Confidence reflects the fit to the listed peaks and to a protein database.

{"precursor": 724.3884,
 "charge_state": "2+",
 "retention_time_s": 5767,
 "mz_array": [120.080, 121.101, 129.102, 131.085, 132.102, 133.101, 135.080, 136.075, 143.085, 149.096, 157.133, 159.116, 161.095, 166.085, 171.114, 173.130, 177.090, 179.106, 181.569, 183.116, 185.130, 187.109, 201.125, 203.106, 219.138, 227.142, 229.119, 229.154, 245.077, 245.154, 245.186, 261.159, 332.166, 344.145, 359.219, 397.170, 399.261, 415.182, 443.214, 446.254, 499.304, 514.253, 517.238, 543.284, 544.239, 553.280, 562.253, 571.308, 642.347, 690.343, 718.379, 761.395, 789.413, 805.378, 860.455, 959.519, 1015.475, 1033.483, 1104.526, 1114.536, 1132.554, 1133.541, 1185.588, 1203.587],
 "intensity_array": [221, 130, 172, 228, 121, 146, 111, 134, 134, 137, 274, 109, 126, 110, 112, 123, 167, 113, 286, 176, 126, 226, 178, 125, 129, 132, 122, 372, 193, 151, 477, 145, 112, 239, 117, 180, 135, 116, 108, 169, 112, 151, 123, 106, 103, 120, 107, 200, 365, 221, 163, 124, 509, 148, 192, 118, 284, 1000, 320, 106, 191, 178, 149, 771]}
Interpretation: EDVAFKDLDVAIL
Confidence in the match: 99%
PTMs: none
Elemental formula: C66H106N14O22
Theoretical neutral mass: 1446.7606 Da
Bonds covered: 10 of 12
Source protein: Malate dehydrogenase, cytoplasmic (MDH1, P40925)
Position in protein: 74-86
Order taken from the database: E1-D2, L8-D9
Marked peaks: 1033.483 -> b9 | 1203.587 -> b11 | 245.186 -> y2 | 1015.475 -> b9-H2O | 344.145 -> b3 | 690.343 -> b6 | 120.080 -> immonium F | 245.077 -> b2 | 1132.554 -> b10 | 397.170 -> b4-H2O | 1185.588 -> b11-H2O | 805.378 -> b7 | 132.102 -> y1 | 415.182 -> b4 | 443.214 -> int DLDV | 562.253 -> b5 | 1114.536 -> b10-H2O | 544.239 -> b5-H2O

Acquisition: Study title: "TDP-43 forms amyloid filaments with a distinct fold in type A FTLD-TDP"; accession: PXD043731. Origin (species): Homo sapiens. The sample was digested using chymotrypsin. Fragmentation was carried out by HCD, with Orbitrap Eclipse as the instrument.